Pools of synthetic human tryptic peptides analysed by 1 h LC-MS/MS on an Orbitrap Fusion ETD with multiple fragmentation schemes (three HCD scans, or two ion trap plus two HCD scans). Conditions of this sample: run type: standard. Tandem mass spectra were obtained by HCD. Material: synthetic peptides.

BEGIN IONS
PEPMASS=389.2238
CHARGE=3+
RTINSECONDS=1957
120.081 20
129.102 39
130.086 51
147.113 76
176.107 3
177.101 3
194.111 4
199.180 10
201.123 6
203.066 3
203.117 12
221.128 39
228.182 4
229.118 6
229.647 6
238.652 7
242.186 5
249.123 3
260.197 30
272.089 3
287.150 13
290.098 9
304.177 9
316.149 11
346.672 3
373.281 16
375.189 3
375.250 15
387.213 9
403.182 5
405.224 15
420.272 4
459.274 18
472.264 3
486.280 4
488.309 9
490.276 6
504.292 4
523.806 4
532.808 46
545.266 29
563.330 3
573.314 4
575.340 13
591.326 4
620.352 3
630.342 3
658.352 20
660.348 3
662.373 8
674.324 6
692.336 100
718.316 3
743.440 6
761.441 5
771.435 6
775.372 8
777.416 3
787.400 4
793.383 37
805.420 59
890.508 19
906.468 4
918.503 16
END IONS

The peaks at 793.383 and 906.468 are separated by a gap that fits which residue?
The match is leucine or isoleucine (L/I): gap 113.085, residue mass 113.084.

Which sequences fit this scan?
1. TFRVSSDLIK (firm, 99%)

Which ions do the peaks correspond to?
* 120.081 = immonium F
* 129.102 = y1-18
* 130.086 = y1-17
* 147.113 = y1
* 194.111 = b3-18^2+
* 201.123 = int(DL-28)
* 203.066 = int(SD)
* 203.117 = b3^2+
* 221.128 = a2
* 229.118 = int(DL)
* 242.186 = y2-18
* 249.123 = b2
* 260.197 = y2
* 272.089 = int(SSD-18)
* 290.098 = int(SSD)
* 304.177 = int(FR)
* 316.149 = int(SDL)
* 373.281 = y3
* 387.213 = b3-18
* 403.182 = int(SSDL)
* 405.224 = b3
* 459.274 = y8^2+
* 486.280 = b4-18
* 488.309 = y4
* 490.276 = int(FRVS)
* 504.292 = b4
* 523.806 = y9-18^2+
* 532.808 = y9^2+
* 563.330 = a5
* 573.314 = b5-18
* 575.340 = y5
* 591.326 = b5
* 660.348 = b6-18
* 662.373 = y6
* 761.441 = y7
* 775.372 = b7-18
* 793.383 = b7
* 906.468 = b8

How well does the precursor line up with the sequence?
Theoretical m/z = 389.2240, thus error = -0.6 ppm.

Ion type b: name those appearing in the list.
b2, b3, b4, b5, b7 and b8.

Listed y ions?
y1, y2, y3, y4, y5, y6, y7, y8 and y9.

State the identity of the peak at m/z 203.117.
m/z 203.117 represents b3^2+, namely the first 3 residues (TFR), charge 2+.